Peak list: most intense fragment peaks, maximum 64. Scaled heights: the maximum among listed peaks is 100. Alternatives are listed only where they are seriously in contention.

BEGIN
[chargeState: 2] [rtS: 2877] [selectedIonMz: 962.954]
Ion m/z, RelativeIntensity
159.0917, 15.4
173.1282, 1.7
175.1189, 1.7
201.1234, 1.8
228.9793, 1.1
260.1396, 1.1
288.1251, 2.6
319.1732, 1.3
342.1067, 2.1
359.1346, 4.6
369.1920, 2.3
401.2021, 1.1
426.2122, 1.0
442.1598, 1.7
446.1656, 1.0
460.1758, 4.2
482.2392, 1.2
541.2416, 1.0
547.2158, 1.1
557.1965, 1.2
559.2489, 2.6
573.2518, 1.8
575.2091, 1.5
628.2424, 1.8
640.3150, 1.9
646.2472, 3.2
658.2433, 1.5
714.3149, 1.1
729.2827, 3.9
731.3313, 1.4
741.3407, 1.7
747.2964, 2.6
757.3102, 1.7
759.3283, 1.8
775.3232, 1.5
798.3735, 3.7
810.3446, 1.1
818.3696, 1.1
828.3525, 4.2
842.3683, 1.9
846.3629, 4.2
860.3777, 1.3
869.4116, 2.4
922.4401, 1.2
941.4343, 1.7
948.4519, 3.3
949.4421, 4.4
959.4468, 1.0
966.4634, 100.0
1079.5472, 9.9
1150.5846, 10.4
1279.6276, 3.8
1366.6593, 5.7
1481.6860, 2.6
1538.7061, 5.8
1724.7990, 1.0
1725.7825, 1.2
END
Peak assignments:
175.1189: y1 +R
319.1732: y3 +GS
482.2392: y4 +Y
798.3735: y8
869.4116: y9 +A
966.4634: y10 +P
1079.5472: y11 +I
1150.5846: y12 +A
1279.6276: y13 +E
1366.6593: y14 +S
1481.6860: y15 +D
1538.7061: y16 +G
1724.7990: y17 +W
201.1234: b2 +VT
559.2489: b5 +WGD
775.3232: b7 +SE
846.3629: b8 +A
959.4468: b9 +I
948.4519: y10-H2O
949.4421: y10-NH3
369.1920: b3-H2O
426.2122: b4-H2O
541.2416: b5-H2O
757.3102: b7-H2O
828.3525: b8-H2O
941.4343: b9-H2O
173.1282: a2
818.3696: a8
359.1346: internal WGD
401.2021: internal SEAI
446.1656: internal WGDS
159.0917: imm. W
ID: VTWGDSEAIPAGTGTYGSR
ID confidence: 0.99
Formula: C83H125N23O30 | Theoretical neutral mass: 1923.8963 Da | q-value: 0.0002 | Precursor neutral mass: 1923.893 Da | Stretches of unproven order: V1-T2, G12-T15, G17-S18

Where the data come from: Conditions of this sample: organism: Metallosphaera javensis and Candidatus Micrarchaeota ARM-1; material: whole cells; treatment: co-culture with symbiont ARM-1. The proteins had been digested by trypsin. Fragmentation by HCD; spectra measured on Orbitrap Exploris 480.